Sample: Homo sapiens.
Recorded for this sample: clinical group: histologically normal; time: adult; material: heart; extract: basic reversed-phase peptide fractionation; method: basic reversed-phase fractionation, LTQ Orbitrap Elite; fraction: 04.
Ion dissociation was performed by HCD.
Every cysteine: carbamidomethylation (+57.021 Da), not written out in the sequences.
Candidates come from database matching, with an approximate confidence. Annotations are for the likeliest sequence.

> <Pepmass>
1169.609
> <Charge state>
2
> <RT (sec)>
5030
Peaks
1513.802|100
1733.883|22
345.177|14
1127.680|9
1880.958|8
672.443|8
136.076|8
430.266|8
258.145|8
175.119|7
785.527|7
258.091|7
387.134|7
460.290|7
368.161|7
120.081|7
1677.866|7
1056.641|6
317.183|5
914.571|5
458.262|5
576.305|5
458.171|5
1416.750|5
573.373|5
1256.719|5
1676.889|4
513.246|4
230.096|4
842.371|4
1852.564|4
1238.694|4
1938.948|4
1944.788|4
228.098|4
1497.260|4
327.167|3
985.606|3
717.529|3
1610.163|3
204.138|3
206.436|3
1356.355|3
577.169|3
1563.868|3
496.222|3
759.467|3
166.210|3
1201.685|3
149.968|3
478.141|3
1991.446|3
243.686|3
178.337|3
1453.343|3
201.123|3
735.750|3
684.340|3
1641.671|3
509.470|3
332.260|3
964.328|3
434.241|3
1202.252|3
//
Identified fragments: y1 +R = 175.119, y4 +ATL = 460.290, y5 +L = 573.373, y6 +V = 672.443, y7 +I = 785.527, y8 +E = 914.571, y9 +A = 985.606, y10 +A = 1056.641, y11 +A = 1127.680, y12 +E = 1256.719, y13 +C = 1416.750, y14 +P = 1513.802, y15 +Y = 1676.889, y16 +G = 1733.883, y17 +F = 1880.958, b2 +IS = 201.123, b5 +TGV = 458.262, y12-H2O = 1238.694, a5 = 430.266, int PC-CO = 230.096, int PC = 258.091, int TGV = 258.145, int STGV = 345.177, int FGY = 368.161, int PCE = 387.134, int PCEA = 458.171, imm(F) = 120.081, imm(Y) = 136.076
Best match: ISTGVFGYPCEAAAEIVLATLR (prob. 0.99)
Theoretical neutral mass: 2337.2039 Da | Share of listed intensity explained: 71% | Protein: ADP-ribose glycohydrolase MACROD1 (MACROD1, Q9BQ69) | Position in protein: 267-288 | Species: Homo sapiens | Precursor neutral mass: 2337.203 Da | Order not shown by the fragments: I1-S2, T3-V5, A19-L21